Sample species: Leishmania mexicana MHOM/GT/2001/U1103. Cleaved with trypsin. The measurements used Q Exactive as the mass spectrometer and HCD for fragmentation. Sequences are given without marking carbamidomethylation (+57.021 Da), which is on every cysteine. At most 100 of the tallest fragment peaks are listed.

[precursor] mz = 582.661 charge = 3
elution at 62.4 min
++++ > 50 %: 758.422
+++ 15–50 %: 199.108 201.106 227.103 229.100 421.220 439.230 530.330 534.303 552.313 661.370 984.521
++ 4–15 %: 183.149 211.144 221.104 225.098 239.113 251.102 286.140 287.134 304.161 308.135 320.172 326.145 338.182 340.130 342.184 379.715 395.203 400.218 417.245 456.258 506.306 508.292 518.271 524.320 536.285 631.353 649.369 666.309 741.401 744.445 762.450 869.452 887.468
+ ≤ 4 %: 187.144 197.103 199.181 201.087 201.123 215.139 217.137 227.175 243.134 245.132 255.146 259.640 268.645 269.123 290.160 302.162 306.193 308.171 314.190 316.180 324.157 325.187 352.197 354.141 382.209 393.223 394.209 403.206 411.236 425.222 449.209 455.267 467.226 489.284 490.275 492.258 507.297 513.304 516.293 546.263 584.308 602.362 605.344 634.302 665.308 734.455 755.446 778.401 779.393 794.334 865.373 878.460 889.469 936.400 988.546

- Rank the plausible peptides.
  1) LSHTLPLPEPMILER - very high

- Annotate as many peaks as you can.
  183.15  int. LP-CO
187.14  int. TL-CO
197.10  int. SH-CO
199.11  int. PE-CO
199.18  int. IL-CO
201.11  int. PM-CO
201.12  b2
211.14  int. LP
215.14  int. TL
217.14  int. MI-CO
221.10  int. HT-H2O
225.10  int. SH
227.10  int. PE
227.18  int. IL
229.10  int. PM
239.11  int. HT
243.13  int. LE
245.13  int. MI
287.13  y2-NH3
304.16  y2
308.14  int. SHT-H2O
316.18  b6-H2O²⁺
320.17  b3-H2O
324.16  int. PEP
325.19  b6²⁺
326.15  int. SHT
338.18  b3
342.18  int. PMI
352.20  int. HTL
379.72  y6²⁺
400.22  y3-NH3
411.24  a4
417.25  y3
421.22  b4-H2O
439.23  b4
455.27  int. PMIL
513.30  y4-NH3
524.32  a5
530.33  y4
534.30  b5-H2O
552.31  b5
584.31  int. PMILE
631.35  b6-H2O
649.37  b6
661.37  y5
734.46  a7
741.40  y6-NH3
744.45  b7-H2O
758.42  y6
762.45  b7
869.45  y7-H2O
887.47  y7
984.52  y8
988.55  b9

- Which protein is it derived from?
  Cilia- and flagella-associated protein 61 N-terminal domain-containing protein (LMXM_26_0650, E9AY44), residues 398 to 412.

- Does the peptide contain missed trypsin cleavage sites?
  No.

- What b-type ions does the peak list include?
  b2, b3, b4, b5, b6, b7 and b9.

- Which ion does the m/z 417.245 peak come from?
  m/z 417.245 corresponds to y3, i.e. the last 3 residues (LER), charge 1+.